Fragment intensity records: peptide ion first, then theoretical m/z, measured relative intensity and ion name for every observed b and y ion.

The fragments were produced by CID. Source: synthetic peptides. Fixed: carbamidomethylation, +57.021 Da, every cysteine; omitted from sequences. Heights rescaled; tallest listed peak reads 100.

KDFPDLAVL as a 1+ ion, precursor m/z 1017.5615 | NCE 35
391.198 (2)[b3] 488.250 (1)[b4] 530.318 (1)[y5] 603.277 (15)[b5] 627.371 (9)[y6]
716.361 (17)[b6] 774.440 (9)[y7] 787.398 (38)[b7] 886.467 (100)[b8] 889.467 (2)[y8]

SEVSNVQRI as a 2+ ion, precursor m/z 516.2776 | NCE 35
217.082 (56)[b2] 288.203 (62)[y2] 315.190 (1)[y5^2+] 316.150 (31)[b3] 403.182 (12)[b4]
408.240 (54)[y7^2+] 416.262 (73)[y3] 450.730 (100)[b8^2+] 616.294 (29)[b6] 629.373 (22)[y5]
716.405 (83)[y6] 744.352 (22)[b7] 815.473 (56)[y7] 900.453 (8)[b8]

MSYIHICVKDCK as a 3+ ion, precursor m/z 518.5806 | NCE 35
147.113 (1)[y1] 211.589 (1)[y3^2+] 219.080 (5)[b2] 307.143 (26)[y2] 316.647 (1)[b5^2+]
325.171 (1)[y5^2+] 373.189 (1)[b6^2+] 382.143 (4)[b3] 405.186 (2)[y6^2+] 422.170 (2)[y3]
453.204 (1)[b7^2+] 461.728 (7)[y7^2+] 495.227 (2)[b4] 502.738 (8)[b8^2+] 530.257 (16)[y8^2+]
550.265 (2)[y4] 566.786 (1)[b9^2+] 586.799 (20)[y9^2+] 624.299 (44)[b10^2+] 632.286 (3)[b5]
649.334 (1)[y5] 668.331 (61)[y10^2+] 704.315 (3)[b11^2+] 711.847 (100)[y11^2+] 745.370 (1)[b6]
809.364 (3)[y6] 905.401 (1)[b7] 922.448 (1)[y7] 1004.469 (1)[b8] 1059.507 (1)[y8]
1172.591 (1)[y9]

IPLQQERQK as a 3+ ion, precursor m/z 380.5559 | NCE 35
138.089 (1)[y2^2+] 147.113 (1)[y1] 211.144 (1)[b2] 216.140 (1)[y3^2+] 275.171 (1)[y2]
280.661 (1)[y4^2+] 324.228 (1)[b3] 344.690 (1)[y5^2+] 408.720 (1)[y6^2+] 431.272 (1)[y3]
433.248 (1)[b7^2+] 452.287 (1)[b4] 465.262 (17)[y7^2+] 497.277 (1)[b8^2+] 513.788 (100)[y8^2+]
560.315 (1)[y4] 580.345 (1)[b5] 688.374 (1)[y5] 709.388 (1)[b6] 816.432 (1)[y6]

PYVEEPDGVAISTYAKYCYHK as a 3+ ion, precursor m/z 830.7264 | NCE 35
261.123 (12)[b2] 284.172 (1)[y2] 304.136 (1)[y4^2+] 360.192 (10)[b3] 447.235 (1)[y3]
485.234 (2)[y7^2+] 489.234 (8)[b4] 607.266 (2)[y4] 617.290 (1)[y9^2+] 618.277 (18)[b5]
660.806 (4)[y10^2+] 715.330 (5)[b6] 717.348 (7)[y11^2+] 752.866 (5)[y12^2+] 770.329 (10)[y5]
802.401 (8)[y13^2+] 860.925 (3)[b16^2+] 887.378 (2)[b8] 888.425 (3)[y15^2+] 898.424 (4)[y6]
936.951 (100)[y16^2+] 942.457 (2)[b17^2+] 969.461 (7)[y7] 986.447 (3)[b9] 1001.472 (32)[y17^2+]
1022.472 (3)[b18^2+] 1057.484 (24)[b10] 1104.004 (2)[b19^2+] 1132.524 (4)[y8] 1170.568 (2)[b11]
1172.533 (3)[b20^2+] 1233.572 (2)[y9] 1257.600 (1)[b12] 1320.604 (5)[y10] 1358.647 (1)[b13]
1433.688 (1)[y11] 1504.725 (1)[y12] 1592.748 (1)[b15] 1660.815 (1)[y14] 1872.895 (1)[y16]

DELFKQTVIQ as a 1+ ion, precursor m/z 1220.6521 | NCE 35
358.161 (3)[b3] 359.229 (1)[y3] 460.277 (1)[y4] 505.229 (9)[b4] 588.335 (3)[y5]
633.324 (8)[b5] 716.430 (10)[y6] 761.383 (33)[b6] 862.430 (15)[b7] 863.499 (6)[y7]
961.499 (76)[b8] 976.583 (8)[y8] 1074.583 (100)[b9] 1105.625 (14)[y9]

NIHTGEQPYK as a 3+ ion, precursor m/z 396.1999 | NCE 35
147.113 (4)[y1] 183.100 (2)[b3^2+] 204.118 (15)[y3^2+] 228.134 (6)[b2] 262.135 (4)[b5^2+]
268.147 (5)[y4^2+] 310.176 (5)[y2] 326.656 (15)[b6^2+] 332.669 (1)[y5^2+] 361.179 (16)[y6^2+]
365.193 (21)[b3] 390.685 (7)[b7^2+] 407.229 (100)[y3] 411.703 (4)[y7^2+] 439.212 (2)[b8^2+]
466.241 (1)[b4] 480.233 (55)[y8^2+] 520.743 (2)[b9^2+] 523.262 (1)[b5] 535.287 (10)[y4]
536.775 (19)[y9^2+] 652.305 (8)[b6] 664.330 (1)[y5] 721.352 (2)[y6] 780.363 (2)[b7]
822.399 (1)[y7]

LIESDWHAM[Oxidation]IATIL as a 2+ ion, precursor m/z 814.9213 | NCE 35
227.175 (1)[b2] 245.186 (4)[y2] 346.234 (5)[y3] 356.218 (3)[b3] 417.271 (4)[y4]
441.211 (2)[b7^2+] 443.247 (2)[y8^2+] 443.250 (2)[b4] 530.355 (4)[y5] 536.286 (1)[y9^2+]
550.247 (3)[b9^2+] 558.277 (6)[b5] 606.790 (7)[b10^2+] 637.316 (1)[y11^2+] 642.308 (12)[b11^2+]
677.390 (2)[y6] 692.832 (100)[b12^2+] 701.837 (10)[y12^2+] 744.356 (6)[b6] 748.427 (9)[y7]
749.374 (55)[b13^2+] 758.379 (7)[y13^2+] 881.415 (3)[b7] 885.486 (3)[y8] 952.452 (3)[b8]
1071.566 (7)[y9] 1099.488 (18)[b9] 1186.593 (2)[y10] 1212.572 (23)[b10] 1273.625 (4)[y11]
1283.609 (28)[b11] 1384.657 (26)[b12] 1402.667 (3)[y12] 1497.741 (1)[b13] 1515.751 (1)[y13]